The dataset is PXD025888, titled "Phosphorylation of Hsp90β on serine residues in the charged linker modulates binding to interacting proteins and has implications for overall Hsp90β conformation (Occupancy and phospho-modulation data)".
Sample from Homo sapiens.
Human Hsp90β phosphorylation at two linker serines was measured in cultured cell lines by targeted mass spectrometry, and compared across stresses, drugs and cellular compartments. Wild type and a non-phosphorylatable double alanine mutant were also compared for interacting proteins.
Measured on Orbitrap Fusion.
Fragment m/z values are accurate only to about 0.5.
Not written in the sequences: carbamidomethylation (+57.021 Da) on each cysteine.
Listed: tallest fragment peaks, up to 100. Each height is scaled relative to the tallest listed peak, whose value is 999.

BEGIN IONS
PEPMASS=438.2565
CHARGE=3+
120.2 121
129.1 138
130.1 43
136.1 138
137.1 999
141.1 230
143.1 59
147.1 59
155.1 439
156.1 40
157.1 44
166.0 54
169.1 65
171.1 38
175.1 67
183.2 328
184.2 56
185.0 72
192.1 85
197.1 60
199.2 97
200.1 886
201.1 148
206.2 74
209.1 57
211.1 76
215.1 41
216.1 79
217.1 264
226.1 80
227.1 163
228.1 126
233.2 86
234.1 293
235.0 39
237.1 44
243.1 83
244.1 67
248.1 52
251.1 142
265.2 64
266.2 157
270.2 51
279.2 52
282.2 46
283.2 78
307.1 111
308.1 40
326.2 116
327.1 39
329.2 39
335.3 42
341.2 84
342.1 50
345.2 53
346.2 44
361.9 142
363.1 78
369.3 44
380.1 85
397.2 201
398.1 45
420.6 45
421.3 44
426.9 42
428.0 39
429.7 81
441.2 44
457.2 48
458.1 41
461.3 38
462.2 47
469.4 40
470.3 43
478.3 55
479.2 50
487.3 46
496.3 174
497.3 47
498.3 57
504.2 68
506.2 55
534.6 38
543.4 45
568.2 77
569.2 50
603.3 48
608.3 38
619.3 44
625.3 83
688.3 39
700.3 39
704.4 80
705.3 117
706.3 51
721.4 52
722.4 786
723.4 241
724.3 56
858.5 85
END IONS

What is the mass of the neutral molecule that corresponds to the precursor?
1311.748 Da, which is the difference m/z − 1.00728 multiplied by 3.

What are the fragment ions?
155.1 is y1 +K[Label:13C(6)15N(2)], 283.2 is y2 +Q, 397.2 is y3 +N, 199.2 is y3^2, 496.3 is y4 +V, 625.3 is y5 +E, 722.4 is y6 +P, 361.9 is y6^2, 858.5 is y7 +K[Label:13C(6)15N(2)], 429.7 is y7^2, 543.4 is y9^2 +LN, 341.2 is b3 +NIL, 137.1 is y1-H2O, 266.2 is y2-NH3, 704.4 is y6-H2O, 705.3 is y6-NH3, 211.1 is b2-NH3, 200.1 is a2, 398.1 is y3 iso1, 497.3 is y4 iso1, 706.3 is y6-NH3 iso1, 723.4 is y6 iso1

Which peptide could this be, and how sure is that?
NILNK[Label:13C(6)15N(2)]PEVNQK[Label:13C(6)15N(2)] - 0.99

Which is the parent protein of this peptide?
Kinesin-like protein KIF11 (KIF11, P52732), residues 358 to 368.

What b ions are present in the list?
b3.